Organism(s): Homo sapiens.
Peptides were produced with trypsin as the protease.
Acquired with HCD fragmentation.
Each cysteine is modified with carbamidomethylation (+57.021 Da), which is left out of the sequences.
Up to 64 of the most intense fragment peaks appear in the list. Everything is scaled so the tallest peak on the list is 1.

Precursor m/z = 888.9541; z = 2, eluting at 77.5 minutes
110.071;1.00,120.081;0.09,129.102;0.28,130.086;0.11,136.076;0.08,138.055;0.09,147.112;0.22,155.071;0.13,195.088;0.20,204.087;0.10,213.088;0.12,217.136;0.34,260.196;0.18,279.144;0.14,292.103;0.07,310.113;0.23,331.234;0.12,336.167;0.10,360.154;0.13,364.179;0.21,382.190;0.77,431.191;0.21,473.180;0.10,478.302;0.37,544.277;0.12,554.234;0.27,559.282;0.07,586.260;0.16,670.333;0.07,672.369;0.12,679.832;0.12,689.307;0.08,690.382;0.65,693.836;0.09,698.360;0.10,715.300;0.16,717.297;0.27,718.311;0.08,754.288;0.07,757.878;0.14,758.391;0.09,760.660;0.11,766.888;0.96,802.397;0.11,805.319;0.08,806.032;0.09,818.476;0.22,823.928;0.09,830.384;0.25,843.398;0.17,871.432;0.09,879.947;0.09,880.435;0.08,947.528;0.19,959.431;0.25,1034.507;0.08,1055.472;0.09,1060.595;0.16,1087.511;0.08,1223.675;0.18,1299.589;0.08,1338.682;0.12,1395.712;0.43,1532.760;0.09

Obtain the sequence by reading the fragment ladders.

The 2+ precursor at m/z 888.9541 corresponds to a neutral mass of 1775.894 Da.

Reading the y ions from the C-terminus, with water plus a proton (19.018) as the start:
y1 147.112: +128.094 = K
y2 260.196: +113.084 = L/I
y3 331.234: +71.038 = A
y4 478.302: +147.068 = F
y6 690.382: +212.080 = a gap that could be D + P
y7 818.476: +128.094 = K
y8 947.528: +129.052 = E
y9 1060.595: +113.067 = L/I
y10 1223.675: +163.080 = Y
y11 1338.682: +115.007 = D
y12 1395.712: +57.030 = G
y13 1532.760: +137.048 = H
Last y ion to whole peptide (MH+): 244.14 = a gap that could be F + P, or L/I + M

The b ions, taken from the N-terminus, build up from a proton (1.007):
b ion 382.190: +381.183 = residues not identified by this step
b ion 554.234: +172.044 = a gap that could be D + G
b ion 717.297: +163.063 = Y
b ion 830.384: +113.087 = L/I
b ion 959.431: +129.047 = E
b ion 1087.511: +128.080 = K
b ion 1299.589: +212.078 = a gap that could be D + P

What the steps support is <244.14>HGDYLEK<212.078>FALK; they leave the rest open. L is written for L/I.

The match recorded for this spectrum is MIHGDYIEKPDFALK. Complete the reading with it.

The gap of 244.14 is MI, calculated 244.125.
The gap of 212.078 is PD, calculated 212.080.
Calculated mass 1775.892 Da; observed 1775.894 Da.

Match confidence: near certain, 99%
Explained peaks: 110.071 (Imm-H), 766.888 (y13(2+)), 382.190 (b3), 690.382 (y6), 1395.712 (y12), 478.302 (y4), 217.136 (a2), 129.102 (y1-18), 717.297 (b6), 554.234 (b5), 830.384 (b7), 959.431 (b8), 310.113 (internal HGD), 147.112 (y1), 818.476 (y7), 431.191 (internal PDFA), 364.179 (b3-18), 195.088 (internal HG), 947.528 (y8), 260.196 (y2), 1223.675 (y10), 1060.595 (y9), 757.878 (y13-18(2+)), 360.154 (internal PDF), 544.277 (internal PDFAL), 213.088 (internal PD), 1338.682 (y11), 331.234 (y3), 672.369 (y6-18), 130.086 (y1-17), 473.180 (internal HGDY), 698.360 (y12(2+)), 120.081 (Imm-F), 879.947 (prec-18(2+)), 1532.760 (y13), 1299.589 (b11), 1087.511 (b9), 880.435 (prec-17(2+)), 136.076 (Imm-Y), 689.307 (a6)